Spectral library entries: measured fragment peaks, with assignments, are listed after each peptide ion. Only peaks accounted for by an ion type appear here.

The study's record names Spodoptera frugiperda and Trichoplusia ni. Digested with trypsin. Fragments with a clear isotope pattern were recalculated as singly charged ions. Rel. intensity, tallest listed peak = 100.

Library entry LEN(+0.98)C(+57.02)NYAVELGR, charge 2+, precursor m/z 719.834
133.04: 18% "imm C(cam)"
136.08: 46% "imm Y"
175.12: 65% "y1"
201.12: 20% "internal VE-CO"
215.14: 100% "a2"
229.12: 16% "internal VE"
232.14: 31% "y2"
243.13: 38% "b2"
276.06: 16% "internal N(+0.98)C(+57.02)"
330.17: 61% "a3"
345.22: 46% "y3"
358.16: 17% "b3"
474.27: 49% "y4"
573.34: 46% "y5"
644.37: 93% "y6"
807.44: 55% "y7"
1081.51: 39% "y9"
1196.54: 70% "y10"
Estimated confidence: 99%